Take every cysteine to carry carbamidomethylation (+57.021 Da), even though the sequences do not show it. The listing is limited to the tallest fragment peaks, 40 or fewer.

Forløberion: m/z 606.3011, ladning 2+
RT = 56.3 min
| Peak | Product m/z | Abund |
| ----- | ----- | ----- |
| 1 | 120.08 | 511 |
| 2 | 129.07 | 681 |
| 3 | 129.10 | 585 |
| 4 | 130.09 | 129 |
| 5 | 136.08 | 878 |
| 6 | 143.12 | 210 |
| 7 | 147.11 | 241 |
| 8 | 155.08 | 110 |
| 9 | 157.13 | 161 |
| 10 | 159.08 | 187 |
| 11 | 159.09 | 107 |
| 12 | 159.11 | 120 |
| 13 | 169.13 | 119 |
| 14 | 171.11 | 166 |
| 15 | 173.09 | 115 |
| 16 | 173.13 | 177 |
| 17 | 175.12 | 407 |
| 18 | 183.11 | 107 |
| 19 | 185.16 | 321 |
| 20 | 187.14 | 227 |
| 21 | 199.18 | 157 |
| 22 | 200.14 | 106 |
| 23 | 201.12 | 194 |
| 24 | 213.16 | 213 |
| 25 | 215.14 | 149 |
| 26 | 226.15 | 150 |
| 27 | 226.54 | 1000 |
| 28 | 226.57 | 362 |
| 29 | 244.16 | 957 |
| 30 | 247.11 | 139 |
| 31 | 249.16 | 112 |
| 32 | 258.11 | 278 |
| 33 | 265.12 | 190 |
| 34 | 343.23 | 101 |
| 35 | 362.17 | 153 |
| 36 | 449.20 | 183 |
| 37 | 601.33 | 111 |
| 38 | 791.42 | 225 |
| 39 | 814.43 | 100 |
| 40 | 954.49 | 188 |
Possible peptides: {"GAEYSVDFVPK": "very high, 99%"}
Modifications: none | Elemental formula: C56H82N12O18 | Precursor mass error: +0.5 ppm | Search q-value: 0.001 | Residues whose order the peaks leave open: G1-A2, S5-F8
Ions assigned:
* 244.16 = y2
* 136.08 = immonium Y
* 129.07 = b2
* 129.10 = y1-H2O
* 120.08 = immonium F
* 258.11 = b3
* 147.11 = y1
* 791.42 = y7
* 954.49 = y8
* 449.20 = int(SVDF)
* 362.17 = int(VDF)
* 226.15 = y2-H2O
* 130.09 = y1-NH3
* 343.23 = y3

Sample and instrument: Sample details: material: tomb wall material. The digesting enzyme was trypsin. The spectra were recorded on Orbitrap Exploris 480.